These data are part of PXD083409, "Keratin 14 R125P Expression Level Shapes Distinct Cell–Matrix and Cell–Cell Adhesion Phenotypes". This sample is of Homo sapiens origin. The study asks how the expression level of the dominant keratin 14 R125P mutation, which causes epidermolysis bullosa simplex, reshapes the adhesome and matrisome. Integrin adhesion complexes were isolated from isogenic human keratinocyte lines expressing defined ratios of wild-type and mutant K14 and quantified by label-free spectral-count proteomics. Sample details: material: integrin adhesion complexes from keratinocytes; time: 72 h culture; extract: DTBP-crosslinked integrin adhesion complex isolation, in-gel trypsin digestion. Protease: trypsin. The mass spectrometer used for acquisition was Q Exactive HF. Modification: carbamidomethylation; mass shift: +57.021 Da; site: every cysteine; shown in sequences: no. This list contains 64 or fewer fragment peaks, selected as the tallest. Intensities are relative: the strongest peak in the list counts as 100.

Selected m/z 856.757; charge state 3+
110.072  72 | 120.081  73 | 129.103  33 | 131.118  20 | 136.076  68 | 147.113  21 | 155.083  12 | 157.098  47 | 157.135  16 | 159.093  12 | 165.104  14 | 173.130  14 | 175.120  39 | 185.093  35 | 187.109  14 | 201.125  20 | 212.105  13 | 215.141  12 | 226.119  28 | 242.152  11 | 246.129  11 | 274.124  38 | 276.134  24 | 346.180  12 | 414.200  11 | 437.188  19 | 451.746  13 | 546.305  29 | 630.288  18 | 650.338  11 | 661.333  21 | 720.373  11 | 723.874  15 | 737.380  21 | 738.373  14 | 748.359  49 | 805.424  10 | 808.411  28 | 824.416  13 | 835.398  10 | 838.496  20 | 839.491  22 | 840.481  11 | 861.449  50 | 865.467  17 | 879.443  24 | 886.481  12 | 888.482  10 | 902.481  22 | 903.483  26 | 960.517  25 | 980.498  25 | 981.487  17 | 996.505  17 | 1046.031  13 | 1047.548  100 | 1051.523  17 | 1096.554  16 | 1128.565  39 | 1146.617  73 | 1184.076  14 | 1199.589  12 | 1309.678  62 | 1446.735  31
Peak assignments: 175.120: y1 +R, 546.305: y5, 661.333: y6 +D, 748.359: y7 +S, 861.449: y8 +I, 960.517: y9 +V, 1047.548: y10 +S, 1146.617: y11 +V, 1309.678: y12 +Y, 1446.735: y13 +H, 723.874: y13^2, 865.467: y16^2 +GLL, 996.505: y18^2 +M(ox)D, 1128.565: y20^2 +TY, 185.093: b2 +SP, 414.200: b4 +QT, 630.288: b11^2, 1096.554: y20-CH4SO^2, 1184.076: y21-NH3^2, 157.098: a2, 173.130: internal IS-CO, 187.109: internal VS, 201.125: internal IS, 226.119: internal PQ, 110.072: immonium H, 136.076: immonium Y
Best match: SPQTYM(ox)DGLLHYVSVISDNSGLR
Estimated confidence: confident, 99%
Chemical formula: C111H174N30O38S
Calculated monoisotopic mass: 2567.2326 Da
Share of listed intensity explained: 57%
Cleavages seen: 15 of 22
Measured neutral mass: 2567.249 Da
Stretches of unproven order: S1-P2, M6-D7, G8-L10, N19-L22